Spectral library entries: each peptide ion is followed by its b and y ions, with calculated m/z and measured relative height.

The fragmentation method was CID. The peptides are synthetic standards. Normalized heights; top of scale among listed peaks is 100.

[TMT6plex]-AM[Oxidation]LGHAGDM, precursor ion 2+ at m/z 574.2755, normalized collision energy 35
265.085: 4 "y2"; 301.207: 1 "b1"; 378.207: 37 "b5++"; 393.144: 7 "y4"; 413.726: 33 "b6++"; 442.237: 21 "b7++"; 448.243: 3 "b2"; 499.750: 100 "b8++";
530.203: 5 "y5"; 561.327: 4 "b3"; 587.224: 2 "y6"; 618.348: 12 "b4"; 700.308: 1 "y7"; 755.407: 20 "b5"; 826.444: 1 "b6"; 847.344: 1 "y8"

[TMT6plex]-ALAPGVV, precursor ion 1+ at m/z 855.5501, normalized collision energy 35
274.176: 3 "y3"; 301.207: 47 "b1"; 371.229: 3 "y4"; 414.291: 55 "b2"; 442.266: 14 "y5"; 485.328: 78 "b3"; 555.350: 42 "y6"; 582.381: 87 "b4";
639.403: 30 "b5"; 738.471: 100 "b6"

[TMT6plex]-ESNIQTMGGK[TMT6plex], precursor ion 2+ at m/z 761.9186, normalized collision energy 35
359.213: 32 "b1"; 376.276: 82 "y1"; 433.297: 19 "y2"; 446.245: 18 "b2"; 490.319: 79 "y3"; 560.288: 76 "b3"; 582.816: 2 "y9++"; 621.359: 61 "y4";
673.372: 72 "b4"; 722.407: 100 "y5"; 801.430: 67 "b5"; 850.465: 77 "y6"; 902.478: 38 "b6"; 963.549: 38 "y7"; 1033.519: 46 "b7"; 1077.592: 27 "y8";
1090.540: 14 "b8"; 1147.562: 24 "b9"; 1164.624: 54 "y9"

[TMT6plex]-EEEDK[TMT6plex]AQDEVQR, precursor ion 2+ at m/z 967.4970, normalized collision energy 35
359.213: 6 "b1"; 402.246: 12 "y3"; 488.255: 11 "b2"; 531.289: 73 "y4"; 580.814: 2 "b6++"; 601.838: 58 "y8++"; 617.298: 13 "b3"; 644.843: 3 "b7++";
646.315: 8 "y5"; 659.352: 9 "y9++"; 702.356: 24 "b8++"; 723.873: 9 "y10++"; 732.325: 100 "b4"; 766.878: 15 "b9++"; 774.374: 5 "y6"; 788.394: 25 "y11++";
816.412: 11 "b10++"; 845.411: 14 "y7"; 880.441: 27 "b11++"; 1089.583: 10 "b5"; 1160.620: 7 "b6"; 1202.669: 86 "y8"; 1288.678: 8 "b7"; 1317.696: 11 "y9";
1403.705: 79 "b8"; 1446.739: 6 "y10"; 1532.748: 11 "b9"; 1575.781: 5 "y11"; 1631.816: 4 "b10"; 1759.875: 13 "b11"

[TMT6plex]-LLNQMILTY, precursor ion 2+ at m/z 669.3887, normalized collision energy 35
283.129: 50 "y2"; 396.213: 31 "y3"; 509.297: 6 "y4"; 570.381: 31 "b3"; 640.337: 6 "y5"; 698.440: 6 "b4"; 829.480: 25 "b5"; 942.564: 100 "b6";
1055.648: 100 "b7"

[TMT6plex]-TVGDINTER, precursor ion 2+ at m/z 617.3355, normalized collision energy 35
175.119: 4 "y1"; 304.162: 4 "y2"; 331.218: 14 "b1"; 402.696: 4 "y7++"; 405.209: 3 "y3"; 430.286: 11 "b2"; 452.230: 1 "y8++"; 487.308: 5 "b3";
519.252: 4 "y4"; 602.335: 100 "b4"; 632.336: 79 "y5"; 715.419: 11 "b5"; 747.363: 5 "y6"; 804.385: 11 "y7"; 829.462: 9 "b6"; 903.453: 9 "y8";
930.509: 3 "b7"; 1059.552: 9 "b8"

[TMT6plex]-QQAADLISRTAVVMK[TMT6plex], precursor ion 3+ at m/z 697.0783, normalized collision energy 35
358.229: 5 "b1"; 376.276: 15 "y1"; 486.287: 5 "b2"; 507.316: 10 "y2"; 517.323: 2 "y7++"; 557.324: 4 "b3"; 560.839: 3 "y8++"; 606.385: 20 "y3";
617.381: 4 "y9++"; 628.362: 4 "b4"; 657.372: 7 "b10++"; 673.923: 100 "y10++"; 705.453: 5 "y4"; 731.437: 3 "y11++"; 742.425: 8 "b12++"; 743.389: 41 "b5";
766.955: 5 "y12++"; 776.490: 6 "y5"; 791.959: 7 "b13++"; 802.474: 11 "y13++"; 856.473: 9 "b6"; 857.480: 18 "b14++"; 866.503: 16 "y14++"; 877.538: 10 "y6";
969.557: 12 "b7"; 1033.639: 1 "y7"; 1233.755: 1 "y9"

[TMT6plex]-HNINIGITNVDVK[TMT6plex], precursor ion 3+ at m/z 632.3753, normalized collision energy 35
354.703: 5 "b4++"; 376.276: 34 "y1"; 402.245: 2 "y5++"; 411.245: 7 "b5++"; 439.756: 21 "b6++"; 475.344: 22 "y2"; 496.298: 12 "b7++"; 509.311: 1 "y7++";
590.371: 67 "y3"; 603.843: 19 "b9++"; 651.385: 1 "y10++"; 653.377: 100 "b10++"; 689.440: 13 "y4"; 708.399: 3 "b4"; 710.891: 31 "b11++"; 803.482: 11 "y5";
821.483: 5 "b5"; 878.505: 3 "b6"; 904.530: 7 "y6"; 991.589: 6 "b7"; 1074.636: 2 "y8"; 1092.636: 2 "b8"